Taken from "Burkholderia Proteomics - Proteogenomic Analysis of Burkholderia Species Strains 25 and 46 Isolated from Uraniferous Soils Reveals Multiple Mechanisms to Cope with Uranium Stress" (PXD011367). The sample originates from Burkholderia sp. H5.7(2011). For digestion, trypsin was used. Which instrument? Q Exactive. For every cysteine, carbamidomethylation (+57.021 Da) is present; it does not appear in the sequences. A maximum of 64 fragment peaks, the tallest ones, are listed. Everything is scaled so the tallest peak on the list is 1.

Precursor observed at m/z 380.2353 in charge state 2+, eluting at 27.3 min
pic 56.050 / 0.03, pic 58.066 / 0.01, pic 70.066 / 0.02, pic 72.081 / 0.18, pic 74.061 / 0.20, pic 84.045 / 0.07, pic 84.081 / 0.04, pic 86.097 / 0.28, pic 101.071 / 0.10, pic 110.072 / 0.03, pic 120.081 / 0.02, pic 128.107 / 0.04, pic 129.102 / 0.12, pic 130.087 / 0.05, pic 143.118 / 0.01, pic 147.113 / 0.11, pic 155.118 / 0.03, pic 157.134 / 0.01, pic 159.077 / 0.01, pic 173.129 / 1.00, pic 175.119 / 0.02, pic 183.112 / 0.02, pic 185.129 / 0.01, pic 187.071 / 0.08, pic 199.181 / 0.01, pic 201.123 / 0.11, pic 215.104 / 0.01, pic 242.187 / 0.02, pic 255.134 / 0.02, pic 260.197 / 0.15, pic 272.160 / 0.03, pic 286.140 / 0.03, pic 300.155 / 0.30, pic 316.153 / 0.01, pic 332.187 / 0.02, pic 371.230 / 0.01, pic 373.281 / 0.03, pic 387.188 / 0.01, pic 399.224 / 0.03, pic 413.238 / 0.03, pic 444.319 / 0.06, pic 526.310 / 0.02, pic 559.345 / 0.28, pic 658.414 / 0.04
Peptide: TVDALIK (0.99)
Formula: C34H62N8O11; Calculated monoisotopic mass: 758.4538 Da; Bond coverage: 6 of 6; Neutral mass: 758.456 Da; Residues whose order the peaks leave open: none
Ion assignments:
imm. V: 72.08
a1: 74.06
imm. K-NH3: 84.08
imm. L/I: 86.10
y1-H2O: 129.10
y1-NH3: 130.09
y1: 147.11
internal AL-CO: 157.13
internal DA-CO: 159.08
a2: 173.13
b2-H2O: 183.11
internal AL: 185.13
internal DA: 187.07
b2: 201.12
internal VD: 215.10
y2-H2O: 242.19
y2: 260.20
internal VDA: 286.14
internal DAL: 300.16
b3: 316.15
precursor-H2O++: 371.23
y3: 373.28
b4: 387.19
internal VDAL: 399.22
internal DALI: 413.24
y4: 444.32
y5: 559.35
y6: 658.41